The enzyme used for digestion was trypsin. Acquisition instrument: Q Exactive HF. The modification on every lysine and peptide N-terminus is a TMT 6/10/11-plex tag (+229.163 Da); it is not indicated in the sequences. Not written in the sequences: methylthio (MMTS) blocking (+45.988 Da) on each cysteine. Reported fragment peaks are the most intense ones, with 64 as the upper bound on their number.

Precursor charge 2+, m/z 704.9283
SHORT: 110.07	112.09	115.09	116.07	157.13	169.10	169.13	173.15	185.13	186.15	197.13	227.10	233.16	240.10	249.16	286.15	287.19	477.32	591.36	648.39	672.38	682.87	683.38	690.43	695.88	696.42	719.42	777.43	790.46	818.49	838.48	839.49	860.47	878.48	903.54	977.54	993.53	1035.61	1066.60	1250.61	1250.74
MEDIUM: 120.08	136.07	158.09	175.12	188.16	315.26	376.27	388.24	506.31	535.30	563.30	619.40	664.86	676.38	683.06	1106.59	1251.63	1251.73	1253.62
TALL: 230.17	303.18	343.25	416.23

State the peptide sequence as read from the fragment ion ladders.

The precursor is at m/z 704.9283, its charge is 2+, and its neutral mass is 1407.842 Da.

y series, read from the C-terminus, starting from water plus a proton (19.018):
y1 376.27: +357.25 = K(+229.16)
y2 477.32: +101.05 = T
y3 591.36: +114.04 = N
y4 719.42: +128.06 = Q
y5 790.46: +71.04 = A
y6 903.54: +113.08 = L/I
y7 1066.60: +163.06 = Y
The whole peptide (MH+) lies 342.25 above the last y ion, matching L/I with the terminal +229.16

b series, N-terminal end first, starting from the mass of a proton (1.007):
b1 343.25: +342.24 = L/I with the terminal +229.16
b2 506.31: +163.06 = Y
b3 619.40: +113.09 = L/I
b4 690.43: +71.03 = A
b5 818.49: +128.06 = Q
From the final b ion to the whole peptide (MH+ minus water): 572.35 = a stretch that the mass alone does not identify

The match is the peptide LYLAQNTK. Its calculated mass is 1407.849 Da. The mass differences alone cannot distinguish L from I.

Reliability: almost certain, 99%
Fragment assignments: 376.27 y1; 477.32 y2; 591.36 y3; 719.42 y4; 790.46 y5; 903.54 y6; 1066.60 y7; 343.25 b1; 506.31 b2; 619.40 b3; 690.43 b4; 818.49 b5; 315.26 a1; 696.42 parent-NH3^2+; 136.07 imm. Y; 230.17 tag ion